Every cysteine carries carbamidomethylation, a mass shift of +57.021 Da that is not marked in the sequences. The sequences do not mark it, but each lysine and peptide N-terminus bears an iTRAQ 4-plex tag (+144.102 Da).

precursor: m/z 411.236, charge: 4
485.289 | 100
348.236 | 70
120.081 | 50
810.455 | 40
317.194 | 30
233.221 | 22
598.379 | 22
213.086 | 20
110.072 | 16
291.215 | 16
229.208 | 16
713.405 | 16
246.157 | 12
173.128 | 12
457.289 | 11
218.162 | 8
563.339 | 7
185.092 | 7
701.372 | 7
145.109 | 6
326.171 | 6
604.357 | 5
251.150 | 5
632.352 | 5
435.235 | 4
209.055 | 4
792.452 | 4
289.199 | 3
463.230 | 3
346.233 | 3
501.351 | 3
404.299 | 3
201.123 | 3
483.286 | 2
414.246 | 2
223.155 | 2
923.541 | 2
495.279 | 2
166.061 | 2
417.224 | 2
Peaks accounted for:
291.215 y1
348.236 y2
598.379 y4
713.405 y5
810.455 y6
923.541 y7
246.157 b1
317.194 b2
414.246 b3
485.289 b4
632.352 b5
792.452 y6-H2O
701.372 b6-H2O
218.162 a1
289.199 a2
457.289 a4
604.357 a5
173.128 internal SL-CO
185.092 internal PD-CO
201.123 internal SL
213.086 internal PD
223.155 internal LH-CO
251.150 internal LH
326.171 internal LPD
463.230 internal PDLH
110.072 imm H
120.081 imm F
145.109 intact tag
Match: TAPAFSLPDLHGK
Conf.: 99%
Modifications: only the fixed ones; Molecular formula: C70[13C]6H120N18[15N]2O20; Matched intensity: 87%; Bond coverage: 11 of 12; Organism: Neisseria gonorrhoeae; Neutral mass: 1640.915 Da

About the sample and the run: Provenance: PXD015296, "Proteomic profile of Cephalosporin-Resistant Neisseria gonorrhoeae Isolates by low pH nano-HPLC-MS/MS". Sampled organism(s): Neisseria gonorrhoeae. The sample: material: cells; medium: GC agar; time: 20 h growth; extract: whole-cell lysate, tryptic peptides; itraq channels: reference strain ATCC 49226 (114) and three cephalosporin-resistant clinical isolates (115, 116, 117). The peptides result from digestion with trypsin. The peptides were measured on Q Exactive.